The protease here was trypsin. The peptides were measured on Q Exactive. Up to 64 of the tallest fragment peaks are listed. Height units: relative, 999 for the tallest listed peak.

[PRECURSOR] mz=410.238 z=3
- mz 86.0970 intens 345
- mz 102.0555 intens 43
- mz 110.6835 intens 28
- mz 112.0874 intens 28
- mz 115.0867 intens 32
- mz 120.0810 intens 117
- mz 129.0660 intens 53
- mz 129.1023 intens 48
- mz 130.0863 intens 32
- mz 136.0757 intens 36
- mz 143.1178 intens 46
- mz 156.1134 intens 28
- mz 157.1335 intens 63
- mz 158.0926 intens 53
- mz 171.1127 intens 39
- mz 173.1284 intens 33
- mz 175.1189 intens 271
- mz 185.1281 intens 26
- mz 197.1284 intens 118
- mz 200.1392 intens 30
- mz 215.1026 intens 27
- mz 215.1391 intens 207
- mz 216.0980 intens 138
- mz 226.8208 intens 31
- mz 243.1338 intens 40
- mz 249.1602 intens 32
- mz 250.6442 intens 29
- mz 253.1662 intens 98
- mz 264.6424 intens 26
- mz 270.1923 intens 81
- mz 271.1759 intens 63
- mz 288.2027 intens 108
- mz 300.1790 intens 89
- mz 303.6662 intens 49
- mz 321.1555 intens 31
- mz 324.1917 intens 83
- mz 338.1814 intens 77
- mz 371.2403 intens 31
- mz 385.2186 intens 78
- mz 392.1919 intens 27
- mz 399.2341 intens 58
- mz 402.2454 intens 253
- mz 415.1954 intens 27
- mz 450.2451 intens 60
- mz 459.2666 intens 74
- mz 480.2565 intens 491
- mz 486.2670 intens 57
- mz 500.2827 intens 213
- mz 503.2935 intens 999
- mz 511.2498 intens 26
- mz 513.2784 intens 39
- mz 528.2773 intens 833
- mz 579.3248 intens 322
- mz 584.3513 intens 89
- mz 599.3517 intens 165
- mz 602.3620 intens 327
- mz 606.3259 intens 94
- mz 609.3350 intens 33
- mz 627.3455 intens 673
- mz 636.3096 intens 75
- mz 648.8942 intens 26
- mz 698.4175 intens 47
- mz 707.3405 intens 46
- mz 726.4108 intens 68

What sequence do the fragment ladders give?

Precursor m/z = 410.238, charge = 3+, neutral mass = 1227.692 Da.

y ions: C-terminus first, starting mass water plus a proton (19.018):
y1 175.1189: +156.1011 = R
y2 288.2027: +113.0838 = L/I
y3 402.2454: +114.0427 = N
y4 503.2935: +101.0481 = T
y5 602.3620: +99.0685 = V
Intact peptide (MH+) less the final y ion: 626.34 = an unresolved gap

b ladder from the N-terminus, baseline proton = 1.007:
b2 270.1923: +269.1850 = maybe L/I + R; order not shown
b3 399.2341: +129.0418 = E
b4 528.2773: +129.0432 = E
b5 627.3455: +99.0682 = V
b6 726.4108: +99.0653 = V

Combined: [gap 269.1850]EEVVTNLR. These steps give only the mass of each gap. L = Leu or Ile.

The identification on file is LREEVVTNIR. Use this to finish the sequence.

269.1850 = LR (calculated 269.185)
The peptide's calculated mass is 1227.694 Da.

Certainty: near certain, 99%
Peak annotations:
* 86.0970 = L/I immonium
* 102.0555 = E immonium
* 112.0874 = R-NH3 immonium
* 158.0926 = y1-NH3
* 175.1189 = y1
* 216.0980 = internal TN
* 253.1662 = b2-NH3
* 264.6424 = b4^2+
* 270.1923 = b2
* 271.1759 = y2-NH3
* 288.2027 = y2
* 371.2403 = a3
* 385.2186 = y3-NH3
* 399.2341 = b3
* 402.2454 = y3
* 415.1954 = internal REE
* 480.2565 = y8^2+
* 486.2670 = y4-NH3
* 500.2827 = a4
* 503.2935 = y4
* 511.2498 = b4-NH3
* 528.2773 = b4
* 584.3513 = y5-H2O
* 599.3517 = a5
* 602.3620 = y5
* 609.3350 = b5-H2O
* 627.3455 = b5
* 698.4175 = a6
* 726.4108 = b6